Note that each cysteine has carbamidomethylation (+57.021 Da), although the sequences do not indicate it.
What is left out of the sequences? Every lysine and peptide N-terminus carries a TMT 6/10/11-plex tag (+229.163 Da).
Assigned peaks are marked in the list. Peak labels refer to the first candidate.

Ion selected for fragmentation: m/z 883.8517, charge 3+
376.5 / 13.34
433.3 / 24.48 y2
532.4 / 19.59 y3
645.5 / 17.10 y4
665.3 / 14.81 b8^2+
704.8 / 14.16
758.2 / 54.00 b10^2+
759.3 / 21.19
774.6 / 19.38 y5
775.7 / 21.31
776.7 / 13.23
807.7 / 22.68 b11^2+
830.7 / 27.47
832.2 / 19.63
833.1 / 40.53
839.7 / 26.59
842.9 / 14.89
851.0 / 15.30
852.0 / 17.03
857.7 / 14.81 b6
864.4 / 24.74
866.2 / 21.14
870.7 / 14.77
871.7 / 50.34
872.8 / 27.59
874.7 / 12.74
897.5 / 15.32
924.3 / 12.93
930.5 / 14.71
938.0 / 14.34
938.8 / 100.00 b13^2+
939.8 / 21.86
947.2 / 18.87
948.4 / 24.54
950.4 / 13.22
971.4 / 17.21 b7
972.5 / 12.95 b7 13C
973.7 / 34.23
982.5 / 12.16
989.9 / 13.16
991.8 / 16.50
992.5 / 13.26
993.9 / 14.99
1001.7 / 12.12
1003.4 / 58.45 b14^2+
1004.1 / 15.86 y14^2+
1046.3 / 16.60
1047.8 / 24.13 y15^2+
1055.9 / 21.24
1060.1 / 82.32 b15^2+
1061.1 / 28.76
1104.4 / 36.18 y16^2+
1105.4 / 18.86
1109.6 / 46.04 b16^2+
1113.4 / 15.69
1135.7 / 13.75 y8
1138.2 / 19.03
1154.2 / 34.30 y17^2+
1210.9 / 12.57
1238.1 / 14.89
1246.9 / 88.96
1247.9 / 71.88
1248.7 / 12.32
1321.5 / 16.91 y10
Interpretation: NVLSLTNKGEVFN[+0.9840]ELVGK (strong); alternatively NVLSLTN[+0.9840]KGEVFNELVGK (very weak)
Same sequence; the site is what is uncertain.
Modified residues: deamidation on N13 | Monoisotopic mass: 2648.5358 Da | Mass error: -0.9 ppm | Explained intensity: 40% | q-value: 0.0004 | From protein: Integrin beta-1 (ITGB1, P05556) | Taxon: Homo sapiens | Order not fixed by the main ion series: L5-T6, G9-E10, F12-N13, G17-K18

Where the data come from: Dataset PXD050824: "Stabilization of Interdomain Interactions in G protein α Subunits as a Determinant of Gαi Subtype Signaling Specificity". Species sampled: Homo sapiens. Peptides were produced with trypsin as the protease. MS instrument: Orbitrap Fusion | fragmentation: CID. The fragment scans are low resolution (about ±0.5 m/z).